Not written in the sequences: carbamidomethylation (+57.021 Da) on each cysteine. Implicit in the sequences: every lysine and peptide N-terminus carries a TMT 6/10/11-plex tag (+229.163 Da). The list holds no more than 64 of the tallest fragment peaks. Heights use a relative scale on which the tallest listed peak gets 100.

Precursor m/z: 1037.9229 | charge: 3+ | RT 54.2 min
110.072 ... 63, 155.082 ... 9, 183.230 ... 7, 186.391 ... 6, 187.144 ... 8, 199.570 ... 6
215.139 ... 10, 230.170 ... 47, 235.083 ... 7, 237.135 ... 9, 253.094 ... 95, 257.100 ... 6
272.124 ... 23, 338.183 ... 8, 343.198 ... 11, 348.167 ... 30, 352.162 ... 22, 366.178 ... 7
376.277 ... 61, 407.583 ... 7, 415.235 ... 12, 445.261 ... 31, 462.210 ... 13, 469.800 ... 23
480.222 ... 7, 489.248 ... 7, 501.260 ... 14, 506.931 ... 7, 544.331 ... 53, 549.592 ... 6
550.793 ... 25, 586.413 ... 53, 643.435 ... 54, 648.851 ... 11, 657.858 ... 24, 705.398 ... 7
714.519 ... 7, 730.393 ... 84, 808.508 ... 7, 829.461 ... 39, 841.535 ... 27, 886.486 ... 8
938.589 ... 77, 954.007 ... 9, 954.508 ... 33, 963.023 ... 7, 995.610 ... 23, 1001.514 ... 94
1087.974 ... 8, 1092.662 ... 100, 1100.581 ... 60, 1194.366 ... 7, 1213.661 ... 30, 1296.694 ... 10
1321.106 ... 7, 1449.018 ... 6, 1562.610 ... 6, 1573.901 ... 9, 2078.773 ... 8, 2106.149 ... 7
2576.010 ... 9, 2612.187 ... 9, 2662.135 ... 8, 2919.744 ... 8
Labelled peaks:
- y_1, 376.277
- y_3, 586.413
- y_4, 643.435
- y_6, 841.535
- y_7, 938.589
- y_7++, 469.800
- y_8, 995.610
- y_9, 1092.662
- b_2, 445.261
- b_3, 544.331
- b_5, 730.393
- b_6, 829.461
- b_7, 886.486
- b_8, 1001.514
- b_9, 1100.581
- b_10, 1213.661
- b_16++, 954.007
- b_11-H2O, 1296.694
- internal PG, 155.082
- internal IT-CO, 187.144
- internal IT, 215.139
- internal VH, 237.135
- internal HD, 253.094
- internal VGD, 272.124
- internal TIQ, 343.198
- internal VHD, 352.162
- internal HDI, 366.178
- internal QVHD, 480.222
- H immonium, 110.072
- intact tag, 230.170
Sequence: NTVGEVGDVITIQVHDIPGPPTGPIK 99%
Theoretical neutral mass: 3110.7381 Da
Error: +2.8 ppm
Explained intensity: 77%
Bond coverage: 16 of 25
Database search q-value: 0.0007
From protein: Titin (Ttn, A2ASS6)
Organism: Mus musculus
Measured neutral mass: 3110.747 Da

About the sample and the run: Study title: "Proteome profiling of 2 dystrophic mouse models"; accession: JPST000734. The sample derives from Mus musculus. Sample conditions: strain: C57BL/6 background; material: tibialis anterior muscle; health: mixed: healthy and Duchenne muscular dystrophy models; time: 80 weeks of age; multiplexed genotypes: wild type, mdx, mdx52 (3 mice each); fraction: IEF fraction 67. Cleaved with trypsin. Acquisition: HCD on Q Exactive.